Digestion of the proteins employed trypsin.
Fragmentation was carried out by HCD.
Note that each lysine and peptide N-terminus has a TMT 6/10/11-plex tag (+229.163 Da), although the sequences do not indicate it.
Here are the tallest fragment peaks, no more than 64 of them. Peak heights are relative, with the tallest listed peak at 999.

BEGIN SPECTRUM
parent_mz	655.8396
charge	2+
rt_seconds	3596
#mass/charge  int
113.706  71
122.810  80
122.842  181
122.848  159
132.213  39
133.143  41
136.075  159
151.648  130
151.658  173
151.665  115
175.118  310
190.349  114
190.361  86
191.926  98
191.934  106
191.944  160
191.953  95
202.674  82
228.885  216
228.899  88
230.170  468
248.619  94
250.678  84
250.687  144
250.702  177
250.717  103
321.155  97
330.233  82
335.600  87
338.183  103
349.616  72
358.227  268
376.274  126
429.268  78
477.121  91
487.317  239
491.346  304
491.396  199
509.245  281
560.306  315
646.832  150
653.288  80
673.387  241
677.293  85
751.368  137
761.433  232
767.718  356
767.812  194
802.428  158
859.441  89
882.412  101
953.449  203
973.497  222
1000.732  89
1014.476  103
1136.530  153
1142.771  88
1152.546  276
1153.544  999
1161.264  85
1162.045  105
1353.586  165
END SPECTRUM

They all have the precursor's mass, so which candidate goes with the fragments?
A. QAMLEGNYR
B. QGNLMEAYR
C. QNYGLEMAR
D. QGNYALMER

Answer A: QAMLEGNYR.

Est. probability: 99%
Explained peaks: immonium Y at 136.075, y1 at 175.118, cleaved tag at 230.170, y2-NH3 at 321.155, a1 at 330.233, y2 at 338.183, b1 at 358.227, b2 at 429.268, y4 at 509.245, b3 at 560.306, parent-H2O^2+ at 646.832, b4 at 673.387, y6 at 751.368, b5 at 802.428, b6 at 859.441, y7 at 882.412, y8 at 953.449, b7 at 973.497